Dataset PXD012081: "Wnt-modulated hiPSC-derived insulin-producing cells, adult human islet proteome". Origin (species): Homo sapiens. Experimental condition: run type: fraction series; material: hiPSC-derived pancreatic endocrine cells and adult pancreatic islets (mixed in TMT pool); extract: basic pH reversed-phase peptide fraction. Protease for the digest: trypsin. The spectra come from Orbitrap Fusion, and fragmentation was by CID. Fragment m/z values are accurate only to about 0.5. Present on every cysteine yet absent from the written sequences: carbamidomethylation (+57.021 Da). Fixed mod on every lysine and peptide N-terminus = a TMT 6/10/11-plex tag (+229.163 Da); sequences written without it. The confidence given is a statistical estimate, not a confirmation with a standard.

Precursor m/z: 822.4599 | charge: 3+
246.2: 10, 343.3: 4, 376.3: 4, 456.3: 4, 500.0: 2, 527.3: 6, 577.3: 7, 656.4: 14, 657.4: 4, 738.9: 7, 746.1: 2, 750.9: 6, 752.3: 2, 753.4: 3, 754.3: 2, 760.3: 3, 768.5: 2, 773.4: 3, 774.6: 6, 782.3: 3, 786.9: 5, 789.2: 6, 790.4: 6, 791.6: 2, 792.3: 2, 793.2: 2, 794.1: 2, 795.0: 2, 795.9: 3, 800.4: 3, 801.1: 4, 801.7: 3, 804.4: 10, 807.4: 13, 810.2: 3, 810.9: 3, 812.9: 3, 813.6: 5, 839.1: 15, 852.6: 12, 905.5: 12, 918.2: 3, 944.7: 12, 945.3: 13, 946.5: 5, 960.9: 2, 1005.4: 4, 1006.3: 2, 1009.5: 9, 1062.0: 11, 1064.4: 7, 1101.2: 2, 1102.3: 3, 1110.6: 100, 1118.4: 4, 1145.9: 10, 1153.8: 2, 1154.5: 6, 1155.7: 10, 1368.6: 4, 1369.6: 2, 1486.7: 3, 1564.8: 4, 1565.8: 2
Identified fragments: 1110.6: b17++, 839.1: b12++, 656.4: b4+, 945.3: b14++, 807.4: y13++, 852.6: b6+, 905.5: y15++, 1062.0: y18++, 246.2: y2+, 1145.9: b18++, 1009.5: b15++, 738.9: b10++, 577.3: y5+, 774.6: b11++, 789.2: y7+, 527.3: b3+, 456.3: b2+, 657.4: b4+ isotope, 343.3: b1+, 918.2: y8+, 753.4: b5+
Candidate: LLAEPVPGIKAEPDESN(+0.98)AR
Estimated confidence: 99%
Mods: deamidation on N17
Error: -0.0 ppm